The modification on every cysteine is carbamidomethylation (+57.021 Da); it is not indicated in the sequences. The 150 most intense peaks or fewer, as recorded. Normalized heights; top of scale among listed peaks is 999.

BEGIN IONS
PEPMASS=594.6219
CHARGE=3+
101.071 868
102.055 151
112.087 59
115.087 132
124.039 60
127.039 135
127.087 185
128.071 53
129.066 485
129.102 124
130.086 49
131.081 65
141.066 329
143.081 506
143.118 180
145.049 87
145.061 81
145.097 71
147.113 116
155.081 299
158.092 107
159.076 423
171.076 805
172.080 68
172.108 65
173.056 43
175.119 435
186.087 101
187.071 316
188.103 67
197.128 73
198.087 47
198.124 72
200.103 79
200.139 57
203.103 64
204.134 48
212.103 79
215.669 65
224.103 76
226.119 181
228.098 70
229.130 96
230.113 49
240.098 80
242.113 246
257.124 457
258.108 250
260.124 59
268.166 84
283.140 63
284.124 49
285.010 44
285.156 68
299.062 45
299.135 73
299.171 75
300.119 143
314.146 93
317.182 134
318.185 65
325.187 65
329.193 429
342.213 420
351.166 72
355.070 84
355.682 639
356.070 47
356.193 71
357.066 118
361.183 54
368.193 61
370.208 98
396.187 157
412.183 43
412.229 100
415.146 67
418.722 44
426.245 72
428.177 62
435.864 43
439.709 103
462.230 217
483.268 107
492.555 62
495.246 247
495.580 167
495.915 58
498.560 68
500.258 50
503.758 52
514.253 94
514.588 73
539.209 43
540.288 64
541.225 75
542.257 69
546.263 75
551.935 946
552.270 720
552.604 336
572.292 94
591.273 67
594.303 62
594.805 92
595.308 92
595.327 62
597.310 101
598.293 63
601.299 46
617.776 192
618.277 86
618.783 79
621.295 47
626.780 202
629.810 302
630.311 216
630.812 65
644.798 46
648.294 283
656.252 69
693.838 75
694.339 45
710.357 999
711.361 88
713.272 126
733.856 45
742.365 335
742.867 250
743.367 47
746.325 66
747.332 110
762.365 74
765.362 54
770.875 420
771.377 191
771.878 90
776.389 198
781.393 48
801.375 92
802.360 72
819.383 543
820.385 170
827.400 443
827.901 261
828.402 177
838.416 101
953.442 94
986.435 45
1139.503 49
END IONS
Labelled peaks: a2+ = 101.071, imm. E = 102.055, imm. R-NH3 = 112.087, b2+ = 129.066, y1-NH3+ = 158.092, y1+ = 175.119, b3-H2O+ = 224.103, b3+ = 242.113, GPQ internal = 283.140, b4+ = 299.135, y3+ = 361.183, a5+ = 368.193, b5+ = 396.187, y4+ = 462.230, y15+++ = 514.253, y15+++ isotope = 514.588, y16+++ = 551.935, y16+++ isotope = 552.270, y16+++ 2nd isotope = 552.604, y5+ = 591.273, y11++ = 601.299, y12-NH3++ = 621.295, y12++ = 629.810, y12++ isotope = 630.311, y12++ 2nd isotope = 630.812, y6+ = 648.294, y13++ = 693.838, y13++ isotope = 694.339, y14-NH3++ = 733.856, y14++ = 742.365, y14++ isotope = 742.867, y14++ 2nd isotope = 743.367, y15-NH3++ = 762.365, y15++ = 770.875, y15++ isotope = 771.377, y15++ 2nd isotope = 771.878, y7+ = 776.389, y16++ = 827.400, y16++ isotope = 827.901, y16++ 2nd isotope = 828.402
Plausible peptides:
* GAP(+15.99)GPQGPRGDKGETGER (prob. 0.90)
Elemental formula: C71H116N26O28
Calculated monoisotopic mass: 1780.8452 Da
Precursor mass error: -0.8 ppm
Bond coverage: 12 of 17
Order not shown by the fragments: G1-A2, P8-D11, G16-E17

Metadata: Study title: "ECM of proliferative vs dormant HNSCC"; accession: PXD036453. Species in the dataset: Homo sapiens and Mus musculus. Sample details: strain: HEp3; material: tumor xenograft; health: head and neck squamous cell carcinoma; tumor state: proliferative; extract: decellularized ECM-enriched insoluble fraction. Peptides were produced with trypsin as the protease. Analysis was carried out on LTQ Orbitrap Velos.